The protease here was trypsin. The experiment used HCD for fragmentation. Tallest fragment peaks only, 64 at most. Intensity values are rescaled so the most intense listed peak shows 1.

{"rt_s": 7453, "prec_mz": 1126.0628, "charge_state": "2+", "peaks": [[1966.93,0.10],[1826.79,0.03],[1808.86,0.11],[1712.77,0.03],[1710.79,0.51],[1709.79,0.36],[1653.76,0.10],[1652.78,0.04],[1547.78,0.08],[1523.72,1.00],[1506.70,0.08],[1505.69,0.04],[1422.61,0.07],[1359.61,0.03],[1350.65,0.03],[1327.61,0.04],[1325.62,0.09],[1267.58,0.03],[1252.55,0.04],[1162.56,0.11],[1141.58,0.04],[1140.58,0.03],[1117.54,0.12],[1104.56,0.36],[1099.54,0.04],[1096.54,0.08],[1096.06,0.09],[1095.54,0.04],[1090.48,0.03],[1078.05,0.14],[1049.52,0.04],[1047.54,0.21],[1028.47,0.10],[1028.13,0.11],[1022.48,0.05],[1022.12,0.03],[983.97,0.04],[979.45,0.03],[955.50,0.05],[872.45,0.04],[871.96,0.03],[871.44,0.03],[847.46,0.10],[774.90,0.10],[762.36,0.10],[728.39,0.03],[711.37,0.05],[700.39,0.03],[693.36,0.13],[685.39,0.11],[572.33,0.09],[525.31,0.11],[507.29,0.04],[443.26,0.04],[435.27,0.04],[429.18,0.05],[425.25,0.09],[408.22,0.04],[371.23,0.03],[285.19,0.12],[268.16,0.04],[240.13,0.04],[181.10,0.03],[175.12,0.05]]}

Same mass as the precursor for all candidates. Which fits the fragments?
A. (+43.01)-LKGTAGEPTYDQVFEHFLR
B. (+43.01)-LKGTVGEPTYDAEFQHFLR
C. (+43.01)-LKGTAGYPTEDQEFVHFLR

Answer: B, (+43.01)-LKGTVGEPTYDAEFQHFLR.

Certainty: 0.99
Assigned peaks:
y1: 175.12
y3: 435.27
y4: 572.33
y5: 700.39
y6: 847.46
y8: 1047.54
y9: 1162.56
y10: 1325.62
y12: 1523.72
y12^2: 762.36
y13: 1652.78
y14: 1709.79
y15: 1808.86
y17: 1966.93
y17^2: 983.97
b2: 285.19
b4: 443.26
b7: 728.39
y12-NH3: 1506.70
b2-NH3: 268.16
b4-H2O: 425.25
b5-NH3: 525.31
b7-NH3: 711.37
prec-NH3^2: 1117.54
y14 isotope: 1710.79